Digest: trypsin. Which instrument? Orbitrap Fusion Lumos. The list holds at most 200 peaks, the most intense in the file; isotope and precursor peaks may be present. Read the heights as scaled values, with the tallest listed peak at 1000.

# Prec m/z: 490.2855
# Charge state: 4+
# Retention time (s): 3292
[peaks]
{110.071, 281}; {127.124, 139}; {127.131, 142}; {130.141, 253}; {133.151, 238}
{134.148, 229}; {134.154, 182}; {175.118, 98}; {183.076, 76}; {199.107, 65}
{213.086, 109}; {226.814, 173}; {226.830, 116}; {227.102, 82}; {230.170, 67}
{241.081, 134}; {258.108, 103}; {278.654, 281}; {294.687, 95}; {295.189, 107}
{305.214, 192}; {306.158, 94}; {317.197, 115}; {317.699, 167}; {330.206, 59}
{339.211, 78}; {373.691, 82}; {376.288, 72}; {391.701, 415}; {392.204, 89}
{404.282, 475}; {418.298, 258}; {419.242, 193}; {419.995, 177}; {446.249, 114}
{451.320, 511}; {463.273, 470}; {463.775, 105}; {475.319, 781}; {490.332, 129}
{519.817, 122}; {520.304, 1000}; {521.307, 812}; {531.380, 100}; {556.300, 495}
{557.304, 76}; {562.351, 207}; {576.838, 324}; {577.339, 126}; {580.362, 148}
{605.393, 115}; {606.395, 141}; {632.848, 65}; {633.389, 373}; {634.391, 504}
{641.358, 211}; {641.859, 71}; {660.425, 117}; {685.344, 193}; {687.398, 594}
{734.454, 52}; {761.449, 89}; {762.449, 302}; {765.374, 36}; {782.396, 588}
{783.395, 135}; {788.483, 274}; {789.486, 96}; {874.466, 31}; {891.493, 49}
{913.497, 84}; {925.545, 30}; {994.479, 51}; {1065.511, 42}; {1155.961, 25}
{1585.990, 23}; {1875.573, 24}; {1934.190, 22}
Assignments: y1 +K(tmtpro) = 451.320, y2 +E = 580.362, y3^2 +P = 339.211, b1 +(tmtpro)-I = 418.298, b2 +I = 531.380, b3 +E = 660.425, b4 +Q = 788.483, b5 +H = 925.545, b5^2 = 463.273, b6^2 +I = 519.817, b7^2 +N = 576.838, b8^2 +E = 641.358, y2-18 = 562.351, y3-18^2 = 330.206, b8-17^2 = 632.848, imm H = 110.071, whole tag = 305.214, tag reporter = 127.124, tag reporter = 127.131, tag reporter = 130.141, tag reporter = 133.151, tag reporter = 134.148, tag reporter = 134.154, b5^2 13C = 463.775, b7^2 13C = 577.339, b8^2 13C = 641.859, b4 13C = 789.486
Possible peptides:
#1 (tmtpro)-IIEQHINEPEK(tmtpro), 0.99
Modifications: a TMTpro tag on the N-terminus and a TMTpro tag on K11
Molecular formula: C75[13C]14H146N18[15N]4O26
Monoisotopic mass: 1957.1130 Da
Precursor error: -0.0 ppm
Intensity explained: 33%
Bond coverage: 10 of 10
Further peaks fit a co-eluting peptide: (tmtpro)-VAPDPEHLMR, charge 3, m/z 490.27; its peaks: y1 = 175.118, y2 = 306.158, y3 = 419.242, b2 = 475.319, y4 = 556.300, y5 = 685.344, b4 = 687.398, y6 = 782.396, b6 = 913.497, y8 = 994.479, y9 = 1065.511